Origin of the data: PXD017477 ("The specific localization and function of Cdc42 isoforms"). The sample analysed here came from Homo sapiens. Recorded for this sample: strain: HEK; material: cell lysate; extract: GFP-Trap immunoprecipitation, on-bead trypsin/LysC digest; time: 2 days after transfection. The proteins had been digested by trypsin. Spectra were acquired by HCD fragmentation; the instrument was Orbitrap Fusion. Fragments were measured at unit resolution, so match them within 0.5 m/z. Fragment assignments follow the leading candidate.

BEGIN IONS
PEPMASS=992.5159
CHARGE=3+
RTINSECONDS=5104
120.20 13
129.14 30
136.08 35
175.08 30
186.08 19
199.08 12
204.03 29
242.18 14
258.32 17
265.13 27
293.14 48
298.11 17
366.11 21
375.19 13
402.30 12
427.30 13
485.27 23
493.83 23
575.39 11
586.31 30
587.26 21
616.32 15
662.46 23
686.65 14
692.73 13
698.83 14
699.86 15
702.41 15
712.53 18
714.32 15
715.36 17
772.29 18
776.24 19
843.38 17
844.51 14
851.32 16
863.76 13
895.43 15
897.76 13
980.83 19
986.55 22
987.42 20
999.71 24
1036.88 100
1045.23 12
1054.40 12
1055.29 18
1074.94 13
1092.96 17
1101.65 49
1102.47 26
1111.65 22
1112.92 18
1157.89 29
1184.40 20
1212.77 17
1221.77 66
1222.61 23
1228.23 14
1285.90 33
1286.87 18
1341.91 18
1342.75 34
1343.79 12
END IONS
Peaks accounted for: 175.08 (y1 +R), 375.19 (y3 +AE), 616.32 (y5 +IK), 986.55 (y8 +QEL), 493.83 (y8++), 1101.65 (y9 +D), 1343.79 (y11 +EL), 863.76 (y14++ +RIL), 1036.88 (y18++), 1157.89 (y20++ +LE), 772.29 (y20+++), 1221.77 (y21++ +Q), 1285.90 (y22++ +Q), 895.43 (y23+++ +L), 293.14 (b2 +YE), 662.46 (b5 +LQQ), 485.27 (y4-H2O), 1212.77 (y21-H2O++), 1228.23 (b21-H2O++), 265.13 (a2), 136.08 (immonium Y), 1102.47 (y9 isotope)
Possible peptides:
1) YELQQLEGSSDRILELDQELIKAER: 0.99
Elemental formula: C128H211N35O46
Monoisotopic mass: 2974.5247 Da
Precursor mass error: +0.4 ppm
Backbone bonds with an ion: 12 of 24
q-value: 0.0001
Protein: DNA repair protein RAD50 (RAD50, Q92878)
Protein positions: 462-486
Order not fixed by the main ion series: Y1-E2, L6-E7, G8-D11, R12-L14, E15-L16, Q18-L20, I21-K22, A23-E24